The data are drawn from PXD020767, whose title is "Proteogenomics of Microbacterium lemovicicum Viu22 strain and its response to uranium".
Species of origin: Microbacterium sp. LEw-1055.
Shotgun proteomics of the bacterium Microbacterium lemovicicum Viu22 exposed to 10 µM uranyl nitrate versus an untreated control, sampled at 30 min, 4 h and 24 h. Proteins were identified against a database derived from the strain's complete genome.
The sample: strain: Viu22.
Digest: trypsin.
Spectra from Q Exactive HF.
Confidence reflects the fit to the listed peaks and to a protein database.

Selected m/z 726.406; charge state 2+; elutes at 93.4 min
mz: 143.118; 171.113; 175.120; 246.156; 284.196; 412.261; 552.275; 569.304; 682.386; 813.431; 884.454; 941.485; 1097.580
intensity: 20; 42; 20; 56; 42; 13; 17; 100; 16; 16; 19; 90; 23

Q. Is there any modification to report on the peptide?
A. No, nothing to report.

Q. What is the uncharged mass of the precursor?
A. 1450.797 Da [(m/z − 1.00728) × 2].

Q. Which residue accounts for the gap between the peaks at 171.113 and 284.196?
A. The match is leucine or isoleucine (L/I): gap 113.083, residue mass 113.084.

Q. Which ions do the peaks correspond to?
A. 143.12 a2; 171.11 b2; 175.12 y1; 246.16 y2; 284.20 b3; 412.26 b5; 552.28 y5-17; 569.30 y5; 682.39 y6; 813.43 y7; 884.45 y8; 941.49 y9; 1097.58 y11

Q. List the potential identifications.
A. GLLAGVGAMLPPEAR - 0.99

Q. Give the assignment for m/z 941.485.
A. What appears at m/z 941.485 is y9, namely the last 9 residues (GAMLPPEAR), charge 1+.